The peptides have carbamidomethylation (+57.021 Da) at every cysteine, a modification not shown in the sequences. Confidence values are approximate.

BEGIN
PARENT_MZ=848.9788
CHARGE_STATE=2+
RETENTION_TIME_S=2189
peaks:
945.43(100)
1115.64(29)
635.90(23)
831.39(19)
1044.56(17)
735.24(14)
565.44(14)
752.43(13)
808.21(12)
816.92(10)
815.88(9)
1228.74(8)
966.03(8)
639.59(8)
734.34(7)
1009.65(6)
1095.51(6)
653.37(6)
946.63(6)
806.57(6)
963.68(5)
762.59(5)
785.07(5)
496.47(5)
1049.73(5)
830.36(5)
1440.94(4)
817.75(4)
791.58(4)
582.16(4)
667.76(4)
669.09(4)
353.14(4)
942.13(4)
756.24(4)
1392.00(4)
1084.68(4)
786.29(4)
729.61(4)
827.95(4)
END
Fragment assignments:
ion	m/z
y8	945.43
y9 +V	1044.56
y10 +A	1115.64
y11 +I	1228.74
y13 +LV	1440.94
y14^2+ +Q	785.07
b6	653.37
b7 +V	752.43
y7-H2O	830.36
y7-NH3	831.39
b3-NH3	353.14
b5-NH3	565.44
b7-H2O	734.34
Possible peptides:
1. QQLVIAVPDVVM[Oxidation]VNR 0.90
PTMs: oxidation on M12 | Formula: C74H129N21O22S | Calculated monoisotopic mass: 1695.9342 Da | Share of listed intensity explained: 57% | Bond coverage: 6 of 14 | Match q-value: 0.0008 | Protein: protein-serine/threonine phosphatase (Tb05.30H13.1000, Q57V97) | Protein's organism: Trypanosoma brucei | Order not shown by the fragments: L3-V4, P8-R15

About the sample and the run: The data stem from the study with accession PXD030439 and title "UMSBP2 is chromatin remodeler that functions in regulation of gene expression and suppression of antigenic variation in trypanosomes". This one is from Trypanosoma brucei. Experimental condition: material: cell lysate; treatment: affinity pull-down with TbUMSBP2 bait; extract: high-salt eluate, SDS-PAGE gel band, tryptic digest. Protein cleavage by trypsin. Tandem mass spectra were obtained on LTQ Orbitrap by means of CID fragmentation. Fragment m/z values are accurate only to about 0.5.